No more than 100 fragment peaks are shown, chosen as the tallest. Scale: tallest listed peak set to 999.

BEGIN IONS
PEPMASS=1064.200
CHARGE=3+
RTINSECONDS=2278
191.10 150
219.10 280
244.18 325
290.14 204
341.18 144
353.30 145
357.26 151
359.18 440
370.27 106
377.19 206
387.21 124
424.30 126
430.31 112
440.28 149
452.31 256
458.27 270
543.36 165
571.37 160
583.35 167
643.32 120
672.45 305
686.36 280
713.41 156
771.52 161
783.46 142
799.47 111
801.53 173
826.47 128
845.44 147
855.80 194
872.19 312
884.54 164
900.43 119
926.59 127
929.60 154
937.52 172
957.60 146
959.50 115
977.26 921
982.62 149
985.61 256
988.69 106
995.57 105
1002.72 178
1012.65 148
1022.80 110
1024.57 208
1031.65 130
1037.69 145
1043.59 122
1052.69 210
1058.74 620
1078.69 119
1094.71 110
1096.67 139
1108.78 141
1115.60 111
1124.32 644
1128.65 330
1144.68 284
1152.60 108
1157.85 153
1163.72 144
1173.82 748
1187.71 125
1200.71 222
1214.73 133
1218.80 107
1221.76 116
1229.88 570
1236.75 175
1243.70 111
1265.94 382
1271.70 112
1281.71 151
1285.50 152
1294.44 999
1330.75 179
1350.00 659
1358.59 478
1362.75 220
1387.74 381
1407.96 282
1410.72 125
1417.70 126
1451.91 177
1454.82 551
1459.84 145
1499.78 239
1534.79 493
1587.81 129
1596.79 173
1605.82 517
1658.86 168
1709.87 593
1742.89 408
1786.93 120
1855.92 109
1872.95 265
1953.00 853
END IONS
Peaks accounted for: 191.10 -> a(2) | 219.10 -> b(2) | 244.18 -> y(2) | 290.14 -> b(3) | 357.26 -> y(3) | 359.18 -> b(4)-H2O | 377.19 -> b(4) | 458.27 -> b(5)-H2O | 543.36 -> y(4) | 643.32 -> b(7)-H2O | 672.45 -> y(5) | 783.46 -> y(6)-H2O | 801.53 -> y(6) | 845.44 -> b(9) | 872.19 -> y(15)^2 | 926.59 -> b(10)-H2O | 929.60 -> y(7) | 977.26 -> y(17)^2 | 1058.74 -> y(18)^2 | 1124.32 -> y(19)^2 | 1128.65 -> y(9) | 1173.82 -> y(20)^2 | 1229.88 -> y(21)^2 | 1243.70 -> y(10) | 1265.94 -> y(22)^2 | 1294.44 -> y(23)^2 | 1330.75 -> y(11) | 1358.59 -> y(24)^2 | 1387.74 -> y(12) | 1407.96 -> y(25)^2 | 1417.70 -> b(26)^2 | 1534.79 -> y(13) | 1587.81 -> y(14)-H2O | 1605.82 -> y(14) | 1742.89 -> y(15) | 1786.93 -> b(17)-NH3 | 1855.92 -> y(16) | 1953.00 -> y(17)
Ranking:
* SMASVQGALVMYPIHAFGSDAQKEEWLPK 99%
Mods: none; Formula: C144H220N36O42S2; Cleavages seen: 25 of 28; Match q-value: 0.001; Residues whose order the peaks leave open: S1-M2, A21-Q22, P28-K29

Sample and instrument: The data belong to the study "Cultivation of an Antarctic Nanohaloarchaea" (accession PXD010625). The enzyme used for digestion was trypsin. Acquired on Orbitrap Fusion Lumos. Expect fragment mass errors of up to 0.5 m/z.